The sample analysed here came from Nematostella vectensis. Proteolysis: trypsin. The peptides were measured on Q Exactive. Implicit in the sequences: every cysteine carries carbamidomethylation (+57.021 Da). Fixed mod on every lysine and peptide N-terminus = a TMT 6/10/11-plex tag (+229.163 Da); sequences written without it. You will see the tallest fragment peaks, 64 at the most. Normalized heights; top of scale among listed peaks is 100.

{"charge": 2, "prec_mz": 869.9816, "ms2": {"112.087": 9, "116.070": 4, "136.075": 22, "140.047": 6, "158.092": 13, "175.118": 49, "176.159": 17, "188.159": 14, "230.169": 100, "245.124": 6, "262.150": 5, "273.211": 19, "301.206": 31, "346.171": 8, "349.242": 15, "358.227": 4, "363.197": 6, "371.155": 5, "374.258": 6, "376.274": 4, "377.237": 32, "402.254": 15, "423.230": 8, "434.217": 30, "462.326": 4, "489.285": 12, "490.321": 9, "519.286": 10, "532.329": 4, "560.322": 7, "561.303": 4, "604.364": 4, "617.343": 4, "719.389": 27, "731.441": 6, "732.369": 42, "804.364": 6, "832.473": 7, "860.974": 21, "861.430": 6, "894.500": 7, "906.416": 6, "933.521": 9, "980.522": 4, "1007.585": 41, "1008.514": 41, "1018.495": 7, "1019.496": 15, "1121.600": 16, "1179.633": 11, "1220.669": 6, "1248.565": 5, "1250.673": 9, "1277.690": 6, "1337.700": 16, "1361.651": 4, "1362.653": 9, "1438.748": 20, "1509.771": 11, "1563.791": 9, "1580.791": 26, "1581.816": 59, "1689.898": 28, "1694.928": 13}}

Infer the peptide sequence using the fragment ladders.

The uncharged mass of the precursor at m/z 869.9816 (2+) is 1737.949 Da.

Stepping through the y ions from the C-terminus, beginning from water plus a proton (19.018):
y1 175.118: +156.100 = R
y2 262.150: +87.032 = S
y3 363.197: +101.047 = T
y 519.286: +156.089 = perhaps R, or G + V (order unknown)
y 731.441: +212.155 = perhaps L/I + V (order unknown)
y 894.500: +163.059 = Y
y 1007.585: +113.085 = L/I
y 1179.633: +172.048 = perhaps D + G (order unknown)
y 1250.673: +71.040 = A
y 1337.700: +87.027 = S
y 1438.748: +101.048 = T
How far from the last y ion to MH+? 300.21 = A with the terminal +229.16

The b-ion series, read from the N-terminus, with a start of 1.007 (one proton):
b1 301.206: +300.199 = A with the terminal +229.16
b2 402.254: +101.048 = T
b3 489.285: +87.031 = S
b4 560.322: +71.037 = A
b5 617.343: +57.021 = G
b6 732.369: +115.026 = D
b8 1008.514: +276.145 = perhaps L/I + Y (order unknown)
b9 1121.600: +113.086 = L/I
b10 1220.669: +99.069 = V
b11 1277.690: +57.021 = G

b 1277.690 plus y 363.197 differs from the neutral mass plus two protons by 99.08 = V

Sequence matched: ATSAGDLYIVGVTSR (theoretical mass 1737.946 Da). Note that the steps do not separate L from I.

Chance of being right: 99%
Peak annotations: intact tag = 230.169, y1 = 175.118, b6 = 732.369, y9 = 1007.585, b8 = 1008.514, b1 = 301.206, imm(Y) = 136.075, p-H2O++ = 860.974, y14 = 1438.748, a1 = 273.211, y13 = 1337.700, b9 = 1121.600, b2 = 402.254, y1-NH3 = 158.092, b3 = 489.285, y11 = 1179.633, y5 = 519.286, imm(R-NH3) = 112.087, y12 = 1250.673, y3-NH3 = 346.171, y8 = 894.500, b4 = 560.322, b10 = 1220.669, y7 = 731.441, a2 = 374.258, y3 = 363.197, y2-NH3 = 245.124, b11 = 1277.690, y2 = 262.150, b5 = 617.343, a4 = 532.329, a8 = 980.522